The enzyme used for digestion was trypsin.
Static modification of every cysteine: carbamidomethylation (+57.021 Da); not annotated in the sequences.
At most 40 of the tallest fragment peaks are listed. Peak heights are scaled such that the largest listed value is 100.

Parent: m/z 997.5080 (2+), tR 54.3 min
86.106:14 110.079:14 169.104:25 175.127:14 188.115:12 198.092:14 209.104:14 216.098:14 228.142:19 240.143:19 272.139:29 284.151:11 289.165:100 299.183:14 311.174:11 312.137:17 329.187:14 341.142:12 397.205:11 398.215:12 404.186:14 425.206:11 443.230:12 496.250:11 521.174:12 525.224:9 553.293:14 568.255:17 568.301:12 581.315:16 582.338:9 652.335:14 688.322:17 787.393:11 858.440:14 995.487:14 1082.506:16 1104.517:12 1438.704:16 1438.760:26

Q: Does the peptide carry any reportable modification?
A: Yes, it bears deamidation on N17.

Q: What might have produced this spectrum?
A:
- INTNIAALTSHAVGVQN[Deamidated]NR (95%)

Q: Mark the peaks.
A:
- 289.17: y(2)
- 404.19: y(3)
- 688.32: y(6)
- 787.39: y(7)
- 858.44: y(8)
- 995.49: y(9)
- 1082.51: y(10)
- 1438.76: y(14)
- 228.14: b(2)
- 329.19: b(3)
- 443.23: b(4)
- 272.14: y(2)-NH3
- 311.17: b(3)-H2O
- 425.21: b(4)-H2O
- 209.10: internal-HA
- 216.10: internal-NT

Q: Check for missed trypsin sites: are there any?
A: No missed cleavages.